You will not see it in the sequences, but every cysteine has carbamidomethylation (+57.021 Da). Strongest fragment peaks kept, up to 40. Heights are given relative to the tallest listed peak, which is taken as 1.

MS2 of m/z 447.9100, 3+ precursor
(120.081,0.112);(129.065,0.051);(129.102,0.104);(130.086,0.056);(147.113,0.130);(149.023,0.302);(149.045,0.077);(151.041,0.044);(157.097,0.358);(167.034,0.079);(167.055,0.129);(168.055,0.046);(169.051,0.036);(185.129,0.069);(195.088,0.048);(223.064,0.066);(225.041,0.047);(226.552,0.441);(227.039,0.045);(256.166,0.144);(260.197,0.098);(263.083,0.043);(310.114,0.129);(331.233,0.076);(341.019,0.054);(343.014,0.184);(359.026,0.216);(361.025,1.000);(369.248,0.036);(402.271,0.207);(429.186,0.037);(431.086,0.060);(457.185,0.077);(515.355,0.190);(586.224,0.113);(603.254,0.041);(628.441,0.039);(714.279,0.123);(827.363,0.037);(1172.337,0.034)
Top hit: GHDFEQILAALK
Estimated probability: 0.99
Modified residues: none
Elemental formula: C61H96N16O18
Mass error: -0.5 ppm
Cleavages seen: 10 of 11
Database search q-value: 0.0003
Species: Fervidobacterium changbaicum
Neutral mass: 1340.708 Da
Termini: one end was not made by the enzyme
Residues the ladder does not order: G1-H2
Identified fragments: y1 = 147.113, y2 = 260.197, y3 = 331.233, y4 = 402.271, y5 = 515.355, y6 = 628.441, b2 = 195.088, b3 = 310.114, b4 = 457.185, b5 = 586.224, b6 = 714.279, b7 = 827.363, y1-H2O = 129.102, y1-NH3 = 130.086, a4 = 429.186, LAA internal = 256.166, ILAA internal = 369.248, imm F = 120.081

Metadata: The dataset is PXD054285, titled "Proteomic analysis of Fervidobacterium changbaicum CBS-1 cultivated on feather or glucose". The sample was prepared from Fervidobacterium changbaicum. Experimental condition: strain: CBS-1; genome: CP026721. Proteolysis was carried out with trypsin. Acquired on Orbitrap Exploris 480.